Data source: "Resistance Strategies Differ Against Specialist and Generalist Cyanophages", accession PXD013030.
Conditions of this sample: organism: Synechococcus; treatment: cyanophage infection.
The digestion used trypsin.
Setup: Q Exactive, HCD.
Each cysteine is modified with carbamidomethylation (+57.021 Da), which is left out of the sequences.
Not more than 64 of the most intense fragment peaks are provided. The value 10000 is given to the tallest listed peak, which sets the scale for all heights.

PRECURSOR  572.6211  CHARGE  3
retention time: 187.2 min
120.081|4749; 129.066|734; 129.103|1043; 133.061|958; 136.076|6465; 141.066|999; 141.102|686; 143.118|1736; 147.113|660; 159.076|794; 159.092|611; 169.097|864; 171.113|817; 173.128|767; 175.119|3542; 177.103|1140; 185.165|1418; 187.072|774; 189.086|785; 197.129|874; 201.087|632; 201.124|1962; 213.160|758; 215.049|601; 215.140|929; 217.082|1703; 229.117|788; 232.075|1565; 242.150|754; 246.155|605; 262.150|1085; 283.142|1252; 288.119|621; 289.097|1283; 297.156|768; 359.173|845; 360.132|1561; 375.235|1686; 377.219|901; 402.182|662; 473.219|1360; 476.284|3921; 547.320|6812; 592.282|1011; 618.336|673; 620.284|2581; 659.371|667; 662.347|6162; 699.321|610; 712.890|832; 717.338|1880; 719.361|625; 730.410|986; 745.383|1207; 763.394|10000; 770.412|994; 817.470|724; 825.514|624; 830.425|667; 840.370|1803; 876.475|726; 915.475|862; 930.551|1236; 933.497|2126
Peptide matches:
* ACQLFYGITDATLSR [99%]
Modifications: only the fixed ones; Error: +3.9 ppm; Explained intensity: 71%; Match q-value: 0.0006; Residues whose order the peaks leave open: A1-C2
Assigned peaks:
763.39 y7
547.32 y5
136.08 imm(Y)
662.35 y6
120.08 imm(F)
476.28 y4
175.12 y1
620.28 b5
933.50 y9
201.12 internal LS
840.37 b7
143.12 internal GI-CO
217.08 internal TD
375.24 y3
232.08 b2
360.13 b3
473.22 b4
289.10 internal CQ
745.38 y7-H2O
262.15 y2
215.14 internal IT
197.13 internal IT-H2O
171.11 internal GI
159.08 internal DA-CO
189.09 internal TD-CO
187.07 internal DA
173.13 internal LS-CO
242.15 internal QL
876.48 y8
402.18 internal CQL
288.12 internal TDA